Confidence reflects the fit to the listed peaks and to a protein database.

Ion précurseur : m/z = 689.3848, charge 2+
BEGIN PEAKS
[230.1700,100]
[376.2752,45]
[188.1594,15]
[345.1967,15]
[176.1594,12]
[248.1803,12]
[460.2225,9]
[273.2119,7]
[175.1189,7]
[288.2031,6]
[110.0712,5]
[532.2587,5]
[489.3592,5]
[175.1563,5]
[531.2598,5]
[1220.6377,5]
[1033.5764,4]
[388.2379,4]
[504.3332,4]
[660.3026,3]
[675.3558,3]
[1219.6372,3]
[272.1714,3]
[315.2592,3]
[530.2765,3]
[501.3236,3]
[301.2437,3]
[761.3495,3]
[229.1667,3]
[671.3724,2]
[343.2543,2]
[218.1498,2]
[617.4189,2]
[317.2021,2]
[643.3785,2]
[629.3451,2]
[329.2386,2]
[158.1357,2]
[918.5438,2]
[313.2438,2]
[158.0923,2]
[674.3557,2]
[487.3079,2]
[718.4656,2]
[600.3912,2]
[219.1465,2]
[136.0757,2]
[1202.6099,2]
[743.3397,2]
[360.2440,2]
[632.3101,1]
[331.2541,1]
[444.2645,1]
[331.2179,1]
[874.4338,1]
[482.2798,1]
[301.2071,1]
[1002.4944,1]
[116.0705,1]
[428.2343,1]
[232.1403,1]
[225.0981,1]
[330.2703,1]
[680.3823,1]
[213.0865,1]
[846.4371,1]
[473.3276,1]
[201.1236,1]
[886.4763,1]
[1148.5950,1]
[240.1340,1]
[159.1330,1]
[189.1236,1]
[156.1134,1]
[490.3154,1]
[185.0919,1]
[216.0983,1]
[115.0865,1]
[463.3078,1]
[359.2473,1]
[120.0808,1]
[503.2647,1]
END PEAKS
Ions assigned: 376.2752 is y(1), 504.3332 is y(2), 617.4189 is y(3), 718.4656 is y(4), 918.5438 is y(6), 1033.5764 is y(7), 345.1967 is b(1), 460.2225 is b(2), 531.2598 is b(3), 660.3026 is b(4), 761.3495 is b(5), 874.4338 is b(6), 1002.4944 is b(7), 359.2473 is y(1)-17, 487.3079 is y(2)-17, 600.3912 is y(3)-17, 743.3397 is b(5)-18, 317.2021 is a(1), 503.2647 is a(3), 632.3101 is a(4), 846.4371 is a(6), 680.3823 is prec-18^2+, 230.1700 is whole tag
Call: (+229.16)-N(+0.98)DAETLQK(+229.16) (firm, 99%)
Mods: a TMT 6/10/11-plex tag on the N-terminus, deamidation on N1 and a TMT 6/10/11-plex tag on K8
Chemical formula: C53[13C]8H102N12[15N]2O21
Precursor mass error: -0.2 ppm
Source protein: Condensin complex subunit 3 (NCAPG, Q9BPX3)
Position in protein: 552-559
Species: Homo sapiens
Observed mass: 1376.755 Da
Order not shown by the fragments: none

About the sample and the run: Origin (species): Homo sapiens. Sample details: strain: KKU-213; material: biliary tract cancer cells; extract: whole proteome. Digestion of the proteins employed trypsin. Mass spectrometer used: Q Exactive.